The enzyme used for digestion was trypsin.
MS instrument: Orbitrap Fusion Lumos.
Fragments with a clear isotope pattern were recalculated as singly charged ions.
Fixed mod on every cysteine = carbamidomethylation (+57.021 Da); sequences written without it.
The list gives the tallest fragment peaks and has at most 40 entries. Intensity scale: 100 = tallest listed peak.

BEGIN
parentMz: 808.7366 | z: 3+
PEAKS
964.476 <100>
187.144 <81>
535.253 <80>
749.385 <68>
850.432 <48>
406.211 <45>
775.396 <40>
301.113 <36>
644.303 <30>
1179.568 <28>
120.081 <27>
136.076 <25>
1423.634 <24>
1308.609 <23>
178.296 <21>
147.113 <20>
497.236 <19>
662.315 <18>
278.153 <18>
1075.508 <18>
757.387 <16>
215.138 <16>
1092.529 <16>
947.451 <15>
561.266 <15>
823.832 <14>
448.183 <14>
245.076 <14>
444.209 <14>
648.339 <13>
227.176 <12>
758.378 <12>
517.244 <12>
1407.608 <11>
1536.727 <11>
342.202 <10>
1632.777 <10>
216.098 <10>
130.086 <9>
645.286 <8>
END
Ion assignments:
147.11 y1 +K
278.15 y2 +M
406.21 y3 +Q
535.25 y4 +E
648.34 y5 +I
749.39 y6 +T
850.43 y7 +T
964.48 y8 +N
1092.53 y9 +Q
1179.57 y10 +S
1308.61 y11 +E
1423.63 y12 +D
1536.73 y13 +L
215.14 b2 +TL
444.21 b4 +ND
662.32 b6 +AF
775.40 b7 +I
130.09 y1-NH3
517.24 y4-H2O
947.45 y8-NH3
1075.51 y9-NH3
1632.78 y14-NH3
497.24 b5-H2O
644.30 b6-H2O
645.29 b6-NH3
757.39 b7-H2O
758.38 b7-NH3
187.14 a2
216.10 internal SQ
227.18 internal II
245.08 internal DE
301.11 internal NDA
342.20 internal ILD
448.18 internal NDAF
120.08 F immonium
Leading candidate: TLNDAFIILDESQNTTIEQMK
Reliability: 99%
Alternative assignments: none
Modifications: none
Molecular formula: C104H170N26O38S
Theoretical neutral mass: 2423.1890 Da
Residues whose order the peaks leave open: T1-L2, N3-D4, A5-F6